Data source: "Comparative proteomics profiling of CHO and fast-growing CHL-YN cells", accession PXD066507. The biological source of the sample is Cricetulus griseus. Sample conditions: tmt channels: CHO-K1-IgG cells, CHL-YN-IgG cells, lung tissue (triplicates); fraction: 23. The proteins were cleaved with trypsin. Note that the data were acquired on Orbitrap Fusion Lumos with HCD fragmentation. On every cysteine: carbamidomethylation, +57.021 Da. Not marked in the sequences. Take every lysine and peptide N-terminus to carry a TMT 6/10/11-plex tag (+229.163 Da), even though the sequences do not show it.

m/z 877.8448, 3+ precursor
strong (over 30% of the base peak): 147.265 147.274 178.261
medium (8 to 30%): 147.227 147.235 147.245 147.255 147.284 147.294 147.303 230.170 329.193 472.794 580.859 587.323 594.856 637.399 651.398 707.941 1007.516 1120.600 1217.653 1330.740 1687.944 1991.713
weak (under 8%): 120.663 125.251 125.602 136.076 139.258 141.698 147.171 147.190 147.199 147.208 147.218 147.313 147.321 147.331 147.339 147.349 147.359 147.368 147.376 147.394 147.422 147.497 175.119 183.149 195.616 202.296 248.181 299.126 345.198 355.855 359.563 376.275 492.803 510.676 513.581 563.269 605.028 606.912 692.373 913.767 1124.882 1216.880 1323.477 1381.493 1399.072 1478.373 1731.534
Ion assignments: y1 175.12, y3 329.19, y6 692.37, y9 1007.52, y10 1120.60, y11 1217.65, y12 1330.74, y15 1687.94, b1 345.20, b3 587.32, b4^2 472.79, b6^2 594.86, b7^2 651.40, b8^2 707.94, immonium Y 136.08, intact tag 230.17
Leading candidate: DLEKPFLLPIESVYSIPGR (99%)
Elemental formula: C118[13C]8H201N25[15N]2O33; Calculated monoisotopic mass: 2630.5089 Da; Explained intensity: 26%; Cleavages seen: 11 of 18; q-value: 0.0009; Residues the ladder does not order: L2-E3, P5-F6, E11-V13, Y14-I16, P17-G18